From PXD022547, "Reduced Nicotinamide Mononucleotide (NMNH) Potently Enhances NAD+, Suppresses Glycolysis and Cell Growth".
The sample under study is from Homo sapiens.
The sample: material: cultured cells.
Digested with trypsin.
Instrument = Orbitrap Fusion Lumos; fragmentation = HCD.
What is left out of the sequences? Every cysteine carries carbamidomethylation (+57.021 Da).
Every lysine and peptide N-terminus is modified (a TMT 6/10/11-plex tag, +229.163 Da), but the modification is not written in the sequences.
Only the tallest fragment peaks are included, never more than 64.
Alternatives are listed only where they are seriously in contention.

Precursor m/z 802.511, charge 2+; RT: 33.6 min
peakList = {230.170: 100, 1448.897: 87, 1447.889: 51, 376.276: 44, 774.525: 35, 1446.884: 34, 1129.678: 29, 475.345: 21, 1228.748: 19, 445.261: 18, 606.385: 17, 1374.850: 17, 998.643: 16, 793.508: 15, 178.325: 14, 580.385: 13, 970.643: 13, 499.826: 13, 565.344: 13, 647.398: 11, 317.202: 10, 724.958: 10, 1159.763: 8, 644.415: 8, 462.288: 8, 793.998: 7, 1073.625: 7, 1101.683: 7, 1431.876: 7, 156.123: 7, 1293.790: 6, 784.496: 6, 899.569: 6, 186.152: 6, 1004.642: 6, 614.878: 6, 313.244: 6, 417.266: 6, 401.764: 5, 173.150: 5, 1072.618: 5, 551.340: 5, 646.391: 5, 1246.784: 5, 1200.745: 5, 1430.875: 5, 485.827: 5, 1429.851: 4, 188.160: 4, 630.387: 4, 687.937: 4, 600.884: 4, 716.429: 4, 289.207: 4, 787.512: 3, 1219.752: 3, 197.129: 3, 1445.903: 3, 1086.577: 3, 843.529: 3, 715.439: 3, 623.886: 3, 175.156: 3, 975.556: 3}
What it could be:
  SQKPVMVK [95%]
Modified residues: only the fixed ones
Molecular formula: C64[13C]12H133N14[15N]3O17S
Calculated monoisotopic mass: 1603.0100 Da
Matched intensity: 53%
Bonds covered: 6 of 7
Species: Homo sapiens
Neutral mass: 1603.007 Da
Assigned peaks: y1 at 376.276, y2 at 475.345, y3 at 606.385, y6 at 1159.763, y6^2+ at 580.385, y7^2+ at 644.415, b1 at 317.202, b2 at 445.261, b4 at 899.569, b5 at 998.643, b5^2+ at 499.826, b6 at 1129.678, b6^2+ at 565.344, b7 at 1228.748, b7^2+ at 614.878, a1 at 289.207, a2 at 417.266, a3 at 774.525, a5 at 970.643, a6 at 1101.683, prec-H2O^2+ at 793.508, prec-NH3^2+ at 793.998, tag ion at 230.170